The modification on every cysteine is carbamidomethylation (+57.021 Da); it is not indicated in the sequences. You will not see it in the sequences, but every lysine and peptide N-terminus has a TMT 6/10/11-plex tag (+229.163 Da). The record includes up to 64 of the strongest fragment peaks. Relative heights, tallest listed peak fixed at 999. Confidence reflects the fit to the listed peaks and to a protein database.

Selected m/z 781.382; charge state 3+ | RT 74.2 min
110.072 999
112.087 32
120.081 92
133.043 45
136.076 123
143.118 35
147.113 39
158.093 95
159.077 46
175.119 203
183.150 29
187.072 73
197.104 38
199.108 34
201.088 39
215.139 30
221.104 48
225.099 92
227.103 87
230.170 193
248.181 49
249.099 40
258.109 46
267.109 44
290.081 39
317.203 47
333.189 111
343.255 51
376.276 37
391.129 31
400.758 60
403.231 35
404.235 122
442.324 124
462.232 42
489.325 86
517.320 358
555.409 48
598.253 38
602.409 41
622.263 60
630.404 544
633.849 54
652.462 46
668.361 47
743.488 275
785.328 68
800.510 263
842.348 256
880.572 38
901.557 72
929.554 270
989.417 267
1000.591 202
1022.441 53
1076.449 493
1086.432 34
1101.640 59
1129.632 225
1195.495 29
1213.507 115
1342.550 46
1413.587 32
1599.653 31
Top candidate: SSLLLGEAEHSFGYCETGR
Certainty: secure
Modifications: only the fixed ones | Formula: C98[13C]4H157N26[15N]O34S | Calculated mass: 2341.1212 Da | Bonds covered: 17 of 18 | Observed mass: 2341.124 Da
Fragment matches: 110.072 is imm(H), 112.087 is imm(R-NH3), 120.081 is imm(F), 133.043 is imm(C(cam)), 136.076 is imm(Y), 158.093 is y1-NH3, 159.077 is internal TG, 175.119 is y1, 187.072 is internal GE, 197.104 is internal HS-CO, 201.088 is internal EA, 225.099 is internal HS, 230.170 is tag ion, 249.099 is internal EH-H2O, 258.109 is internal GEA, 267.109 is internal EH, 290.081 is internal CE, 317.203 is b1, 333.189 is y3, 391.129 is internal CET, 404.235 is b2, 462.232 is y4, 489.325 is a3, 517.320 is b3, 598.253 is y10-H2O++, 602.409 is a4, 622.263 is y5, 630.404 is b4, 633.849 is b10++, 668.361 is b11-H2O++, 743.488 is b5, 785.328 is y6, 800.510 is b6, 842.348 is y7, 901.557 is a7, 929.554 is b7, 989.417 is y8, 1000.591 is b8, 1076.449 is y9, 1101.640 is a9, 1129.632 is b9, 1195.495 is y10-H2O, 1213.507 is y10, 1342.550 is y11, 1413.587 is y12, 1599.653 is y14

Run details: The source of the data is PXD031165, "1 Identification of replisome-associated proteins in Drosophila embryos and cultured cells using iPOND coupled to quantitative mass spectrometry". Organism of origin: Drosophila melanogaster. Sample details: extract: iPOND streptavidin pull-down of EdU-labelled nascent chromatin; multiplexed conditions: EdU pulse and thymidine chase replicates. For digestion, trypsin was used. Fragmentation used: HCD.